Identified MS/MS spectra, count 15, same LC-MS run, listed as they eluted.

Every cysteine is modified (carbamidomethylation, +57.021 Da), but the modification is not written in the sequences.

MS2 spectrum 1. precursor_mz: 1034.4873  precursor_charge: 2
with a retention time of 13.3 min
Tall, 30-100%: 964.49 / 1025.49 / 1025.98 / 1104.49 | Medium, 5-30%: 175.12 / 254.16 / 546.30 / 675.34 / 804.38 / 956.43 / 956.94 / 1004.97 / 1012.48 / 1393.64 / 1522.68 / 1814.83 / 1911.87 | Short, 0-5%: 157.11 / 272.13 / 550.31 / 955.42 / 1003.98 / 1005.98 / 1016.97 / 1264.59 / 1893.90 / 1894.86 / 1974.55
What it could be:
* RPPAQPTTDGNEEEGTVNR 90%
Mass error: -0.8 ppm; Cleavages seen: 8 of 18; Protein: CSD domain-containing protein (NEZAVI_LOCUS5619, A0A9P0EF43); Neutral mass: 2066.960 Da
Annotation:
m/z 175.12: y1
m/z 546.30: y5
m/z 675.34: y6
m/z 804.38: y7
m/z 1104.49: y10
m/z 1814.83: y17
m/z 1911.87: y18
m/z 956.43: y18(2+)
m/z 254.16: b2
m/z 550.31: b5
m/z 964.49: b9
m/z 1264.59: b12
m/z 1393.64: b13
m/z 1522.68: b14
m/z 157.11: y1-H2O
m/z 272.13: y2-NH3
m/z 1894.86: y18-NH3
m/z 1025.49: precursor-H2O(2+)
m/z 1025.98: precursor-NH3(2+)
m/z 956.94: y18(2+) isotope

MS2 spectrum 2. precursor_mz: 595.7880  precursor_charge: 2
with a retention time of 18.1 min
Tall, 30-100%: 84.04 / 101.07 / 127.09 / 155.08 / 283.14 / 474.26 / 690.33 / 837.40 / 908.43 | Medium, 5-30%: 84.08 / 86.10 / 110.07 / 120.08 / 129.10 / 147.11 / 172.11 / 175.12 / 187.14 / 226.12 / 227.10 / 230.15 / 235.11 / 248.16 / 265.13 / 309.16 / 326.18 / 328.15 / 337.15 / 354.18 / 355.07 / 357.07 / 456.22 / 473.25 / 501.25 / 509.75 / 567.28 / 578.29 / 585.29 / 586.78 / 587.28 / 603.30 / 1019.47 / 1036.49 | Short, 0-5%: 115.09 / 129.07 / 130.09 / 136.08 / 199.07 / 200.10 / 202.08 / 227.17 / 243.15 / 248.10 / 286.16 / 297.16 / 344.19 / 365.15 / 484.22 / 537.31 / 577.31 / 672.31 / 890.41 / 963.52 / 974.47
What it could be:
* GPQAFSEPETK 99%
Mass error: -0.1 ppm; Cleavages seen: 9 of 10; Protein: Peptidase M14 domain-containing protein (NEZAVI_LOCUS11112, A0A9P0MRF5); Neutral mass: 1189.561 Da
Annotation:
m/z 147.11: y1
m/z 248.16: y2
m/z 474.26: y4
m/z 603.30: y5
m/z 690.33: y6
m/z 837.40: y7
m/z 908.43: y8
m/z 1036.49: y9
m/z 567.28: y10(2+)
m/z 155.08: b2
m/z 283.14: b3
m/z 354.18: b4
m/z 501.25: b5
m/z 129.10: y1-H2O
m/z 130.09: y1-NH3
m/z 230.15: y2-H2O
m/z 585.29: y5-H2O
m/z 672.31: y6-H2O
m/z 1019.47: y9-NH3
m/z 509.75: y9-H2O(2+)
m/z 265.13: b3-H2O
m/z 337.15: b4-NH3
m/z 484.22: b5-NH3
m/z 127.09: a2
m/z 326.18: a4
m/z 473.25: a5
m/z 586.78: precursor-H2O(2+)
m/z 587.28: precursor-NH3(2+)
m/z 172.11: int. QA-CO
m/z 200.10: int. QA
m/z 226.12: int. PQ
m/z 227.10: int. EP
m/z 235.11: int. FS
m/z 297.16: int. PQA
m/z 328.15: int. PET
m/z 84.04: immonium E-H2O
m/z 84.08: immonium K-NH3
m/z 101.07: immonium Q
m/z 120.08: immonium F

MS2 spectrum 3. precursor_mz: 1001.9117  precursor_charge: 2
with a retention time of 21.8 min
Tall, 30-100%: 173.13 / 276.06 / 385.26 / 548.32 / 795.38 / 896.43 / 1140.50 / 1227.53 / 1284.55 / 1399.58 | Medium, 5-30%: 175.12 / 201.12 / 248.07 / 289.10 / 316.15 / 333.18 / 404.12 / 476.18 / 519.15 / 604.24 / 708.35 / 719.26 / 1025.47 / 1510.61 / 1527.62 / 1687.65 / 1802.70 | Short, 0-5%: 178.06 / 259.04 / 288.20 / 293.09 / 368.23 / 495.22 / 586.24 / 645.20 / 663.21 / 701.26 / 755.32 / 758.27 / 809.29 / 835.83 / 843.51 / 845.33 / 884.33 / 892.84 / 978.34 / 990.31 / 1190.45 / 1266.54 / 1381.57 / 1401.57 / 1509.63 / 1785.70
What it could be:
* TVDCQDGSDETSCYPIR 99%
Mass error: +2.2 ppm; Cleavages seen: 15 of 16; Protein: Basement membrane-specific heparan sulfate proteoglycan core protein (NEZAVI_LOCUS5247, A0A9P0EID5); Neutral mass: 2001.809 Da
Annotation:
m/z 175.12: y1
m/z 288.20: y2
m/z 385.26: y3
m/z 548.32: y4
m/z 708.35: y5
m/z 795.38: y6
m/z 896.43: y7
m/z 1025.47: y8
m/z 1140.50: y9
m/z 1227.53: y10
m/z 1284.55: y11
m/z 1399.58: y12
m/z 1527.62: y13
m/z 1687.65: y14
m/z 1802.70: y15
m/z 201.12: b2
m/z 316.15: b3
m/z 476.18: b4
m/z 604.24: b5
m/z 719.26: b6
m/z 978.34: b9
m/z 368.23: y3-NH3
m/z 1266.54: y11-H2O
m/z 1381.57: y12-H2O
m/z 1509.63: y13-H2O
m/z 1510.61: y13-NH3
m/z 755.32: y13-H2O(2+)
m/z 835.83: y14-NH3(2+)
m/z 892.84: y15-H2O(2+)
m/z 701.26: b6-H2O
m/z 758.27: b7-H2O
m/z 173.13: a2
m/z 248.07: int. SC
m/z 276.06: int. DC
m/z 289.10: int. CQ
m/z 404.12: int. DCQ
m/z 519.15: int. DCQD

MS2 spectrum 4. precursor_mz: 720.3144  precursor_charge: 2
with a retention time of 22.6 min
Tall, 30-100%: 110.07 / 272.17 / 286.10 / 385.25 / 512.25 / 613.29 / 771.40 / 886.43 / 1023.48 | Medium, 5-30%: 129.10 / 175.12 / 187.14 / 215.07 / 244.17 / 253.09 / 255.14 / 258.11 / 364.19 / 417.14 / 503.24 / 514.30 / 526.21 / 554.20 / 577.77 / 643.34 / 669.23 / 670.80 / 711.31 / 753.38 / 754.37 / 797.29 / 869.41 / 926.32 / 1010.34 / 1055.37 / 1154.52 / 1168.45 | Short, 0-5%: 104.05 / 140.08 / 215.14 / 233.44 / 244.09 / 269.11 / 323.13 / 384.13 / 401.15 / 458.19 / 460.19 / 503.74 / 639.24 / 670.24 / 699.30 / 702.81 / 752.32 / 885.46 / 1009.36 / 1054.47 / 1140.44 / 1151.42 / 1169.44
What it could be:
* [+42.0106]-GDAMHDQEELPR 99%
Mass error: -0.3 ppm; Cleavages seen: 11 of 11; Protein: Eukaryotic translation initiation factor 3 subunit D (NEZAVI_LOCUS565, A0A9P0E2V2); Neutral mass: 1438.614 Da
Annotation:
m/z 175.12: y1
m/z 272.17: y2
m/z 385.25: y3
m/z 514.30: y4
m/z 643.34: y5
m/z 771.40: y6
m/z 886.43: y7
m/z 1023.48: y8
m/z 512.25: y8(2+)
m/z 1154.52: y9
m/z 577.77: y9(2+)
m/z 613.29: y10(2+)
m/z 670.80: y11(2+)
m/z 215.07: b2
m/z 286.10: b3
m/z 417.14: b4
m/z 554.20: b5
m/z 669.23: b6
m/z 797.29: b7
m/z 926.32: b8
m/z 1055.37: b9
m/z 1168.45: b10
m/z 255.14: y2-NH3
m/z 753.38: y6-H2O
m/z 754.37: y6-NH3
m/z 869.41: y7-NH3
m/z 503.24: y8-H2O(2+)
m/z 503.74: y8-NH3(2+)
m/z 1151.42: b10-NH3
m/z 258.11: a3
m/z 526.21: a5
m/z 711.31: precursor-H2O(2+)
m/z 244.09: int. DQ
m/z 253.09: int. HD
m/z 269.11: int. MH
m/z 384.13: int. MHD
m/z 104.05: immonium M
m/z 110.07: immonium H

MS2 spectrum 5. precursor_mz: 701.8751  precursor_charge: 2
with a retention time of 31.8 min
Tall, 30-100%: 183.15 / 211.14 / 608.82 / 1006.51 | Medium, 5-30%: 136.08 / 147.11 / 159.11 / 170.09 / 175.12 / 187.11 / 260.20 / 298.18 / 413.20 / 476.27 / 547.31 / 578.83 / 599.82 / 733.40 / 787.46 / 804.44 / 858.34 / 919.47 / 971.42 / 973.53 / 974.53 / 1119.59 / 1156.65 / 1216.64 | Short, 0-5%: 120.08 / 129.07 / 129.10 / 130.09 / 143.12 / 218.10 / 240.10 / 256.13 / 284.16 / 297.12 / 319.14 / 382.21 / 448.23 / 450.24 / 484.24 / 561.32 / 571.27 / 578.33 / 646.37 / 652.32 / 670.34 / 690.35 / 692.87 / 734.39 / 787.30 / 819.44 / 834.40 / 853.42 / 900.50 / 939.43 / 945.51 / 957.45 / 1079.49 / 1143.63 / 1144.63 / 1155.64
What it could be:
* SVPLSDASVASELK 99%
Mass error: +0.4 ppm; Cleavages seen: 11 of 13; Protein: Uncharacterized protein (NEZAVI_LOCUS5297, A0A9P0H4W3); Neutral mass: 1401.736 Da
Annotation:
m/z 147.11: y1
m/z 260.20: y2
m/z 476.27: y4
m/z 547.31: y5
m/z 646.37: y6
m/z 733.40: y7
m/z 804.44: y8
m/z 919.47: y9
m/z 1006.51: y10
m/z 1119.59: y11
m/z 1216.64: y12
m/z 608.82: y12(2+)
m/z 187.11: b2
m/z 284.16: b3
m/z 670.34: b7
m/z 129.10: y1-H2O
m/z 130.09: y1-NH3
m/z 599.82: y12-H2O(2+)
m/z 159.11: a2
m/z 692.87: precursor-H2O(2+)
m/z 183.15: int. PL-CO
m/z 211.14: int. PL
m/z 298.18: int. PLS
m/z 413.20: int. PLSD
m/z 484.24: int. PLSDA
m/z 571.27: int. PLSDAS
Apparently also in the isolation window: FGNILASCSYDR/2 at m/z 701.82, with y1 175.12, b3 319.14, y6 787.30, y7 858.34, y8 971.42

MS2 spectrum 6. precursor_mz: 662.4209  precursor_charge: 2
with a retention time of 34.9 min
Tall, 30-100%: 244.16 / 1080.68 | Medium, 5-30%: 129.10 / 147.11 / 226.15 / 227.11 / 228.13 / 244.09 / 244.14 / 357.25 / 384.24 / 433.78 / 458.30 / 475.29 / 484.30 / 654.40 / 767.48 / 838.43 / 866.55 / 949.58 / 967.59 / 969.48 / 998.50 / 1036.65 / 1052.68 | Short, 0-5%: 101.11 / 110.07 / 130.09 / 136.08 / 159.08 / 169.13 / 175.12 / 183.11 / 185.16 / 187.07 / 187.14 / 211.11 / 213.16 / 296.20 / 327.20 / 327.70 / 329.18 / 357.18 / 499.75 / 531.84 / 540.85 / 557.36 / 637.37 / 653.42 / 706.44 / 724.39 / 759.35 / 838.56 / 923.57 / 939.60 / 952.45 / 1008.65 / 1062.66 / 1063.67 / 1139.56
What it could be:
* SRPLTVIVTLPK 99%
Mass error: -1.0 ppm; Cleavages seen: 7 of 11; Protein: SUEL-type lectin domain-containing protein (NEZAVI_LOCUS14679, A0A9P0HSF6); Neutral mass: 1322.827 Da
Annotation:
m/z 147.11: y1
m/z 244.16: y2
m/z 357.25: y3
m/z 458.30: y4
m/z 557.36: y5
m/z 244.14: b2
m/z 654.40: b6
m/z 327.70: b6(2+)
m/z 767.48: b7
m/z 384.24: b7(2+)
m/z 866.55: b8
m/z 433.78: b8(2+)
m/z 967.59: b9
m/z 484.30: b9(2+)
m/z 1080.68: b10
m/z 129.10: y1-H2O
m/z 130.09: y1-NH3
m/z 226.15: y2-H2O
m/z 227.11: b2-NH3
m/z 637.37: b6-NH3
m/z 949.58: b9-H2O
m/z 475.29: b9-H2O(2+)
m/z 1062.66: b10-H2O
m/z 531.84: b10-H2O(2+)
m/z 939.60: a9
m/z 1052.68: a10
m/z 653.42: precursor-H2O(2+)
m/z 185.16: int. VI-CO
m/z 213.16: int. VI
m/z 101.11: immonium K
Apparently also in the isolation window: DAGLMNSSVYLR/2 at m/z 663.33, with y1 175.12, b2 187.07, b3 244.09, b4 357.18, y6 724.39, y8 969.48

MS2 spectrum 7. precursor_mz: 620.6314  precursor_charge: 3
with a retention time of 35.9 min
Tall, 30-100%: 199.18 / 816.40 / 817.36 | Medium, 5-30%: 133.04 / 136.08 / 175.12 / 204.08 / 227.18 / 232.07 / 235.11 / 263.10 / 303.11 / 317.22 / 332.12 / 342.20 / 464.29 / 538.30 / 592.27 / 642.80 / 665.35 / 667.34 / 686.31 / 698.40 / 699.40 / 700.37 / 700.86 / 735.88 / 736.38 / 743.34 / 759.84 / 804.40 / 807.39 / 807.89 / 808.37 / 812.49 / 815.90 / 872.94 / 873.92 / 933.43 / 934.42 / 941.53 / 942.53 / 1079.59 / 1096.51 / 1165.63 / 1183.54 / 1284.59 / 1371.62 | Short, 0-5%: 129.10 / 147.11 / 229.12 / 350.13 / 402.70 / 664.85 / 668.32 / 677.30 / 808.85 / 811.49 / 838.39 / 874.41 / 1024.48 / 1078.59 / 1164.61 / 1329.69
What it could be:
* LIDFSTSYEHESYIR 99%
Mass error: -0.7 ppm; Cleavages seen: 11 of 14; Protein: Complement component 1 Q subcomponent-binding protein, mitochondrial (NEZAVI_LOCUS13643, A0A9P0HNL5); Neutral mass: 1858.872 Da
Annotation:
m/z 175.12: y1
m/z 538.30: y4
m/z 667.34: y5
m/z 804.40: y6
m/z 402.70: y6(2+)
m/z 933.43: y7
m/z 1096.51: y8
m/z 1183.54: y9
m/z 592.27: y9(2+)
m/z 1284.59: y10
m/z 642.80: y10(2+)
m/z 1371.62: y11
m/z 686.31: y11(2+)
m/z 759.84: y12(2+)
m/z 817.36: y13(2+)
m/z 227.18: b2
m/z 342.20: b3
m/z 677.30: y11-H2O(2+)
m/z 808.85: y13-NH3(2+)
m/z 199.18: a2
m/z 229.12: int. ID
m/z 235.11: int. FS
m/z 263.10: int. DF
m/z 332.12: int. DFS-H2O
m/z 350.13: int. DFS
m/z 136.08: immonium Y

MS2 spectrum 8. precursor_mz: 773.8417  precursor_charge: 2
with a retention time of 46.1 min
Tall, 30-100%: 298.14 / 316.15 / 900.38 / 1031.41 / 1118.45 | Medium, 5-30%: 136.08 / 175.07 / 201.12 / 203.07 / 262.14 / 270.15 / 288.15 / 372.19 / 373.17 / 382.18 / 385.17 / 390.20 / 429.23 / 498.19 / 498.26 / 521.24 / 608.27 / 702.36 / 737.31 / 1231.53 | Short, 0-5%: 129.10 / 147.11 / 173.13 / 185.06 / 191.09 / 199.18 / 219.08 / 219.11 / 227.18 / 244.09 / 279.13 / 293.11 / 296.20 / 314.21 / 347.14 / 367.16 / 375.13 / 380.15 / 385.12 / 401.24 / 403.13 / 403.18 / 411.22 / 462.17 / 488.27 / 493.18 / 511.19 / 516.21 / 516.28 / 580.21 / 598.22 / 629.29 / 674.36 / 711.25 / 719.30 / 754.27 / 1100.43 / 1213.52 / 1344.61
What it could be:
* DSLLSMYESMQDK 99%
Mass error: -0.2 ppm; Cleavages seen: 11 of 12; Protein: K Homology domain-containing protein (NEZAVI_LOCUS5212, A0A9P0H3T1); Neutral mass: 1545.669 Da
Annotation:
m/z 147.11: y1
m/z 262.14: y2
m/z 390.20: y3
m/z 521.24: y4
m/z 608.27: y5
m/z 737.31: y6
m/z 900.38: y7
m/z 1031.41: y8
m/z 516.21: y8(2+)
m/z 1118.45: y9
m/z 1231.53: y10
m/z 1344.61: y11
m/z 203.07: b2
m/z 316.15: b3
m/z 429.23: b4
m/z 129.10: y1-H2O
m/z 372.19: y3-H2O
m/z 373.17: y3-NH3
m/z 719.30: y6-H2O
m/z 1100.43: y9-H2O
m/z 1213.52: y10-H2O
m/z 185.06: b2-H2O
m/z 298.14: b3-H2O
m/z 411.22: b4-H2O
m/z 629.29: b6-H2O
m/z 175.07: a2
m/z 288.15: a3
m/z 401.24: a4
m/z 173.13: int. SL-CO
m/z 191.09: int. SM-CO
m/z 199.18: int. LL-CO
m/z 201.12: int. SL
m/z 219.08: int. SM
m/z 227.18: int. LL
m/z 244.09: int. QD
m/z 293.11: int. YE
m/z 296.20: int. SLL-H2O
m/z 314.21: int. SLL
m/z 347.14: int. SMQ
m/z 375.13: int. MQD
m/z 380.15: int. YES
m/z 462.17: int. SMQD
m/z 511.19: int. SMYE
m/z 136.08: immonium Y

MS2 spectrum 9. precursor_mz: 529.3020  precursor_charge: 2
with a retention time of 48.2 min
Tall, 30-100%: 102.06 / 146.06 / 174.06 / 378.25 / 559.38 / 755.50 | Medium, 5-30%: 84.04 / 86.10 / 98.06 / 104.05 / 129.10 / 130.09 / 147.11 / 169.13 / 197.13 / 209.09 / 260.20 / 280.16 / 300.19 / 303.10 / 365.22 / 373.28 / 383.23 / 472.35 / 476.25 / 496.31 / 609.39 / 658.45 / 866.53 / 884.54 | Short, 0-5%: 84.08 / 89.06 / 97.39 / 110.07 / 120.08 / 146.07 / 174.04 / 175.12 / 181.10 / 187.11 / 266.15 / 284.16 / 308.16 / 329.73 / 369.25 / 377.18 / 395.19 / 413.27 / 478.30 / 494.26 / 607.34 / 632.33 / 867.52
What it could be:
* [+42.0106]-MEPVSVLIK 99%
Mass error: +0.5 ppm; Cleavages seen: 8 of 8; Protein: Iron-binding zinc finger CDGSH type domain-containing protein (NEZAVI_LOCUS13911, A0A9P0HN64); Neutral mass: 1056.589 Da
Annotation:
m/z 147.11: y1
m/z 260.20: y2
m/z 373.28: y3
m/z 472.35: y4
m/z 559.38: y5
m/z 658.45: y6
m/z 329.73: y6(2+)
m/z 755.50: y7
m/z 378.25: y7(2+)
m/z 884.54: y8
m/z 174.06: b1
m/z 303.10: b2
m/z 129.10: y1-H2O
m/z 130.09: y1-NH3
m/z 369.25: y7-H2O(2+)
m/z 866.53: y8-H2O
m/z 867.52: y8-NH3
m/z 146.06: a1
m/z 169.13: int. PV-CO
m/z 187.11: int. VS
m/z 197.13: int. PV
m/z 266.15: int. PVS-H2O
m/z 284.16: int. PVS
m/z 300.19: int. SVL
m/z 383.23: int. PVSV
m/z 496.31: int. PVSVL
m/z 609.39: int. PVSVLI
m/z 84.04: immonium E-H2O
m/z 84.08: immonium K-NH3
m/z 86.10: immonium L/I
m/z 102.06: immonium E
m/z 104.05: immonium M

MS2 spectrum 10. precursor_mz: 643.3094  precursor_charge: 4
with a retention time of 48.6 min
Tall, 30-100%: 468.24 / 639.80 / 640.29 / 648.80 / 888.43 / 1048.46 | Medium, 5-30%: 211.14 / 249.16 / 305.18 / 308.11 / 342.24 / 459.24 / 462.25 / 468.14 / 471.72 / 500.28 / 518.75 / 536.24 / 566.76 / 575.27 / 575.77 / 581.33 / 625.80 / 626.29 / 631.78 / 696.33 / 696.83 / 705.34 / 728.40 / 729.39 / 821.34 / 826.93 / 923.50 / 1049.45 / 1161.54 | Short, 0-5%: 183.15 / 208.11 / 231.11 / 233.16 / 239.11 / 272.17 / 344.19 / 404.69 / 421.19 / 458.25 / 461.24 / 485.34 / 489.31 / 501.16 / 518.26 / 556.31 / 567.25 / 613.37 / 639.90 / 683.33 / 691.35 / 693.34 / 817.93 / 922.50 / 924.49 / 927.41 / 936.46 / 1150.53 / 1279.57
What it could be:
* QPHLPHDIDNEILCCFIYGTK 90%
Mass error: -0.3 ppm; Cleavages seen: 8 of 20; Protein: CRAL-TRIO domain-containing protein (NEZAVI_LOCUS9158, A0A9P0HCI1); Neutral mass: 2569.208 Da
Annotation:
m/z 305.18: y3
m/z 468.24: y4
m/z 581.33: y5
m/z 728.40: y6
m/z 888.43: y7
m/z 1048.46: y8
m/z 1161.54: y9
m/z 648.80: b11(2+)
m/z 705.34: b12(2+)
m/z 208.11: b2-H2O
m/z 458.25: b4-H2O
m/z 459.24: b4-NH3
m/z 693.34: b6-NH3
m/z 404.69: b7-NH3(2+)
m/z 461.24: b8-NH3(2+)
m/z 518.26: b9-H2O(2+)
m/z 518.75: b9-NH3(2+)
m/z 1150.53: b10-NH3
m/z 575.27: b10-H2O(2+)
m/z 575.77: b10-NH3(2+)
m/z 1279.57: b11-NH3
m/z 639.80: b11-H2O(2+)
m/z 640.29: b11-NH3(2+)
m/z 696.33: b12-H2O(2+)
m/z 696.83: b12-NH3(2+)
m/z 183.15: int. LP-CO
m/z 211.14: int. LP
m/z 308.11: int. CF
m/z 421.19: int. CFI
m/z 468.14: int. CCF

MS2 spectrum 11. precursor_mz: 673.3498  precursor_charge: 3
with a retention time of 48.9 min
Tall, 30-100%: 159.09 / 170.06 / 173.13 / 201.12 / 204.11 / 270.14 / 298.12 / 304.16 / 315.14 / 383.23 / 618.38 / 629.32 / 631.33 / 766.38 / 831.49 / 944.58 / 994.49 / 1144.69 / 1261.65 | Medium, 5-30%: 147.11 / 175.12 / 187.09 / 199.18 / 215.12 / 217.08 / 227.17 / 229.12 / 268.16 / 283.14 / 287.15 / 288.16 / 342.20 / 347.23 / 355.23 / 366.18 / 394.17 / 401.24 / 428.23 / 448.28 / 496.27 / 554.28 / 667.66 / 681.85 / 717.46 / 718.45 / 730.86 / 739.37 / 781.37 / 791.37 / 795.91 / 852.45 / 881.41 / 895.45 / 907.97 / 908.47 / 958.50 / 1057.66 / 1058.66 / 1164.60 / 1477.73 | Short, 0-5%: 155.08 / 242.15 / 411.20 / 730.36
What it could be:
* WQLIDTPGILDHPLDER 99%
Mass error: +0.3 ppm; Cleavages seen: 12 of 16; Protein: Nucleolar GTP-binding protein 1 (NEZAVI_LOCUS12353, A0A9P0HLA3); Neutral mass: 2017.028 Da
Annotation:
m/z 175.12: y1
m/z 304.16: y2
m/z 629.32: y5
m/z 766.38: y6
m/z 881.41: y7
m/z 994.49: y8
m/z 1164.60: y10
m/z 1261.65: y11
m/z 631.33: y11(2+)
m/z 681.85: y12(2+)
m/z 1477.73: y13
m/z 739.37: y13(2+)
m/z 795.91: y14(2+)
m/z 852.45: y15(2+)
m/z 315.14: b2
m/z 428.23: b3
m/z 730.36: y13-H2O(2+)
m/z 907.97: y16-NH3(2+)
m/z 298.12: b2-NH3
m/z 411.20: b3-NH3
m/z 287.15: a2
m/z 155.08: int. PG
m/z 199.18: int. LI-CO
m/z 217.08: int. DT
m/z 227.17: int. LI
m/z 229.12: int. ID
m/z 242.15: int. QL
m/z 268.16: int. PGI
m/z 342.20: int. LID
m/z 355.23: int. QLI
m/z 366.18: int. LDH
m/z 496.27: int. PGILD
m/z 159.09: immonium W
m/z 730.86: y13-H2O(2+) isotope
m/z 908.47: y16-NH3(2+) isotope
Apparently also in the isolation window: SLSLINVGLTSLK/2 at m/z 672.91, with y1 147.11, b2 201.12, b3 288.16, y3 347.23, b4 401.24, y4 448.28, y6 618.38, y8 831.49, y9 944.58, y10 1057.66, y11 1144.69

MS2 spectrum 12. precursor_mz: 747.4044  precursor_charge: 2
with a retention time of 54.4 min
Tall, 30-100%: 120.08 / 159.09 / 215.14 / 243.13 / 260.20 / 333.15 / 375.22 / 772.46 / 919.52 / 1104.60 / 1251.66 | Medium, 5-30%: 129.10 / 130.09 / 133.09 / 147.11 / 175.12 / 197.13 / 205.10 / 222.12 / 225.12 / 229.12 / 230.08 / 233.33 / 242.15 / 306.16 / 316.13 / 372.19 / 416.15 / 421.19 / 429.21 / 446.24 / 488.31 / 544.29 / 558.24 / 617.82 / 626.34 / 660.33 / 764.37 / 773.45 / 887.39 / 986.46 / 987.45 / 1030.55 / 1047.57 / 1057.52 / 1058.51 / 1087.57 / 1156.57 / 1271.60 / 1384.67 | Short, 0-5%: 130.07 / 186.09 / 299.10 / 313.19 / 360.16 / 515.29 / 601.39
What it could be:
* ELFGQFGNIIDLK 99%
Mass error: +1.1 ppm; Cleavages seen: 10 of 12; Protein: Ras GTPase-activating protein-binding protein 2 (NEZAVI_LOCUS15270, A0A9P0HTX2); Neutral mass: 1492.794 Da
Annotation:
m/z 147.11: y1
m/z 260.20: y2
m/z 375.22: y3
m/z 488.31: y4
m/z 601.39: y5
m/z 772.46: y7
m/z 919.52: y8
m/z 1047.57: y9
m/z 1104.60: y10
m/z 1251.66: y11
m/z 626.34: y11(2+)
m/z 243.13: b2
m/z 129.10: y1-H2O
m/z 130.09: y1-NH3
m/z 1030.55: y9-NH3
m/z 515.29: y9-H2O(2+)
m/z 1087.57: y10-NH3
m/z 544.29: y10-NH3(2+)
m/z 617.82: y11-NH3(2+)
m/z 225.12: b2-H2O
m/z 372.19: b3-H2O
m/z 429.21: b4-H2O
m/z 215.14: a2
m/z 186.09: int. GQ
m/z 205.10: int. FG
m/z 229.12: int. ID
m/z 333.15: int. FGQ
m/z 446.24: int. LFGQ
m/z 120.08: immonium F

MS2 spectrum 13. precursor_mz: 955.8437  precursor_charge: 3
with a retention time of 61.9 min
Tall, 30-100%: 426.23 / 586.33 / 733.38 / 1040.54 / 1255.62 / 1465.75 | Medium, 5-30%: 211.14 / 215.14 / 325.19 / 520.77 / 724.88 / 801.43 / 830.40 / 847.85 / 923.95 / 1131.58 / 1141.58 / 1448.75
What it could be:
* LMPLLFESEALGVPINTPIEDPNVTR 90%
Mass error: +3.4 ppm; Cleavages seen: 7 of 25; Protein: Uncharacterized protein (NEZAVI_LOCUS9820, A0A9P0MS42); Neutral mass: 2864.509 Da
Annotation:
m/z 586.33: y5
m/z 830.40: y7
m/z 1040.54: y9
m/z 520.77: y9(2+)
m/z 1141.58: y10
m/z 1255.62: y11
m/z 1465.75: y13
m/z 733.38: y13(2+)
m/z 1131.58: b10
m/z 1448.75: y13-NH3
m/z 724.88: y13-NH3(2+)
m/z 211.14: int. PL
m/z 325.19: int. PIN
m/z 426.23: int. PINT

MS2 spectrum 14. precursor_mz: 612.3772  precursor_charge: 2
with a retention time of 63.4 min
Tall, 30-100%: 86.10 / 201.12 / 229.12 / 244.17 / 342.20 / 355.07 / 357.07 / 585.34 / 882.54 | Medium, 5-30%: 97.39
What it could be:
* DLLALLPMIPK 90%
Mass error: +3.2 ppm; Cleavages seen: 4 of 10; Protein: N-terminal kinase-like protein (NEZAVI_LOCUS4509, A0A9P0EFB8); Neutral mass: 1222.740 Da
Annotation:
m/z 244.17: y2
m/z 585.34: y5
m/z 882.54: y8
m/z 229.12: b2
m/z 342.20: b3
m/z 201.12: a2
m/z 86.10: immonium L/I

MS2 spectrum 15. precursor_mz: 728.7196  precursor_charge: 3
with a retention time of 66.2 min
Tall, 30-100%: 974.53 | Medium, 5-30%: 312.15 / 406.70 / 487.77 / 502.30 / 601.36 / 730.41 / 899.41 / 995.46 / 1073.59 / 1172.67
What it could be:
* EAPVDAAMNLVVPFEVIVDR 90%
Mass error: +3.4 ppm; Cleavages seen: 6 of 19; Protein: GTP:AMP phosphotransferase, mitochondrial (Adk3, A0A9P0HKY6); Neutral mass: 2183.137 Da
Annotation:
m/z 502.30: y4
m/z 601.36: y5
m/z 730.41: y6
m/z 974.53: y8
m/z 487.77: y8(2+)
m/z 1073.59: y9
m/z 1172.67: y10
m/z 995.46: b10-NH3
m/z 312.15: int. PVD

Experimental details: The origin of the sample is Nezara viridula. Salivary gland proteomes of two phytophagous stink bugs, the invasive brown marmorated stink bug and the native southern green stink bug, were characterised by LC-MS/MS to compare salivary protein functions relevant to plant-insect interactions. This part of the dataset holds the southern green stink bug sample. Experimental condition: material: salivary glands; sex and stage: mature female; extract: soluble protein extract, trypsin digest. The sample was digested using trypsin. The measurements were made on Q Exactive Plus.